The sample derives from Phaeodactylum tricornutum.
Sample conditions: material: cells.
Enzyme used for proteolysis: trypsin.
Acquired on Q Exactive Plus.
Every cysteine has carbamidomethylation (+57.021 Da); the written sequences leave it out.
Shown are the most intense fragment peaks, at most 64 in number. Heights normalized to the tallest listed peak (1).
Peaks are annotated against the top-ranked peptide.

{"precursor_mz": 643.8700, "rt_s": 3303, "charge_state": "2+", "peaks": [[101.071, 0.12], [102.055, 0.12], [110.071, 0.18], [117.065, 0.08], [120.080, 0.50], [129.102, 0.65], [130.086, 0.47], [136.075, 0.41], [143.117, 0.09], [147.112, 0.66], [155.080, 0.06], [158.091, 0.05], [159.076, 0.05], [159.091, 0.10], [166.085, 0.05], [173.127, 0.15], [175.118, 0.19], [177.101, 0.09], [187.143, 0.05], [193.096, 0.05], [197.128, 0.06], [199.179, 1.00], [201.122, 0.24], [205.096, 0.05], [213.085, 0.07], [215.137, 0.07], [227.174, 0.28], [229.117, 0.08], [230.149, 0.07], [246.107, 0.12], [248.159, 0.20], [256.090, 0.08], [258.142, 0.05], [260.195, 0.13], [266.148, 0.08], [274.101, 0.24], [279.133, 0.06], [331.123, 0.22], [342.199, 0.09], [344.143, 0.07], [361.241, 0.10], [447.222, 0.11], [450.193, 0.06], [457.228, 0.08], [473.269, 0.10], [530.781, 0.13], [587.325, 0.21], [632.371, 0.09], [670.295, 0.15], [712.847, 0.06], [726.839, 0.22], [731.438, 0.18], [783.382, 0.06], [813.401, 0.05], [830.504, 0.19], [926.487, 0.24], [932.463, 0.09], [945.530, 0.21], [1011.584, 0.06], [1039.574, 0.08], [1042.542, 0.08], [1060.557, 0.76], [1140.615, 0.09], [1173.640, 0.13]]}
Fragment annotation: y1 147.11; y2 248.16; y3 361.24; y5 632.37; y6 731.44; y7 830.50; y8 945.53; y8 2+ 473.27; y9 1060.56; y9 2+ 530.78; y10 1173.64; y10 2+ 587.33; b2 227.17; b3 342.20; b4 457.23; b8 926.49; b9 1039.57; b10 1140.62; y1-H2O 129.10; y1-NH3 130.09; y2-H2O 230.15; y9-H2O 1042.54; a2 199.18; int(LT-CO) 187.14; int(LT-H2O) 197.13; int(LD-CO) 201.12; int(LT) 215.14; int(LD) 229.12; int(LDD) 344.14
Top candidate: LLDDVVRDLTK
Estimated probability: 99%
Runners-up: none
Molecular formula: C56H99N15O19; Calculated mass: 1285.7242 Da; Error: +1.0 ppm; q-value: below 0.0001; Organism: Phaeodactylum tricornutum; Precursor neutral mass: 1285.725 Da; Order not shown by the fragments: R7-D8